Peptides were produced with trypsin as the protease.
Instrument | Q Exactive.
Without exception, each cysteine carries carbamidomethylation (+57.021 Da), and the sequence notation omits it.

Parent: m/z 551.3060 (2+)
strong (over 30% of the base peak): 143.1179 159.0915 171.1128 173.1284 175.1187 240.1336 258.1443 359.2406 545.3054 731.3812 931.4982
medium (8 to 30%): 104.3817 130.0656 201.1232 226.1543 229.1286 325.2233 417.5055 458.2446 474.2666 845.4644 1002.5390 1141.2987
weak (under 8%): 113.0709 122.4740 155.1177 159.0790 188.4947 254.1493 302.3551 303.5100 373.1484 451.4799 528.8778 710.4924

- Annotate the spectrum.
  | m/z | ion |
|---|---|
| 143.1179 | a2 |
| 159.0915 | imm W |
| 171.1128 | b2 |
| 173.1284 | internal SL-CO |
| 175.1187 | y1 |
| 201.1232 | internal SL |
| 229.1286 | y2-NH3 |
| 240.1336 | b3-H2O |
| 258.1443 | b3 |
| 359.2406 | y3 |
| 373.1484 | internal WAD |
| 474.2666 | y4 |
| 545.3054 | y5 |
| 731.3812 | y6 |
| 931.4982 | y8 |
| 1002.5390 | y9 |

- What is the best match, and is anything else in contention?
  VASLWADLAR
Posterior probability: 0.99
Other possibilities: none in contention

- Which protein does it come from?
  Threonine synthase (thrC, A0ABR4RD87), residues 335 to 344.

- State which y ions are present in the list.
  y1, y3, y4, y5, y6, y8 and y9.

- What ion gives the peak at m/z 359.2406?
  mz=359.2406; ion=y3; description=the last 3 residues (LAR), charge 1+